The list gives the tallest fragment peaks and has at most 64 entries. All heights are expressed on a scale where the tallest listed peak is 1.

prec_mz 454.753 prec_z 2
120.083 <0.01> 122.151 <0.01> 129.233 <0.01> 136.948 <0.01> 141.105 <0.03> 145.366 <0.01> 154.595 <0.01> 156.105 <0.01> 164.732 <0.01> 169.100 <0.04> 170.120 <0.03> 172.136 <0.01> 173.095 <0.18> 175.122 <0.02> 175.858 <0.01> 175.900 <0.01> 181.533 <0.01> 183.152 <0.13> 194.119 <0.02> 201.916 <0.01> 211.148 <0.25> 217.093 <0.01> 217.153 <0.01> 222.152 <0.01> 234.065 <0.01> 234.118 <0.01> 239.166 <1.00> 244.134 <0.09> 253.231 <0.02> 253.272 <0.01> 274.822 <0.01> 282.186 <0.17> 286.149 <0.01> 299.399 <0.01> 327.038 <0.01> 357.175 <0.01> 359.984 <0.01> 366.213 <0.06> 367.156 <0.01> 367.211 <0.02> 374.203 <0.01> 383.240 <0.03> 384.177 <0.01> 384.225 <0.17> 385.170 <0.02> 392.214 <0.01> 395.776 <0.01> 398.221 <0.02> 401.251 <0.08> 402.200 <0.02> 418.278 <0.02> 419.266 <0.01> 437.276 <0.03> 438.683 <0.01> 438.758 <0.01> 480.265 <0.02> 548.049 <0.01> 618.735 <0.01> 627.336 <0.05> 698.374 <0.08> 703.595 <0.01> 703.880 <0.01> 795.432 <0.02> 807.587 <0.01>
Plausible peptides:
- LPAFAFSR (0.95)
PTMs: none | Chemical formula: C44H65N11O10 | Theoretical neutral mass: 907.4916 Da | Explained intensity: 25% | Cleavages seen: 5 of 7 | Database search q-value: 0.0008 | Taxon: Drosophila melanogaster | Residues the ladder does not order: A5-S7
What each peak is:
ion	m/z
b2	211.148
b3	282.186
a2	183.152
y6	698.374
y5	627.336
y7	795.432
y4	480.265
y7++	398.221
y1	175.122
immonium F	120.083

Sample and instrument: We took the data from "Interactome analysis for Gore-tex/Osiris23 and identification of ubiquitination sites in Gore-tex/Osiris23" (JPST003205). The sample was sourced from Drosophila melanogaster. Recorded for this sample: strain: Schneider 2 (S2) cells; material: cultured cells; medium: Sf-900II serum-free medium. The sample was digested using trypsin.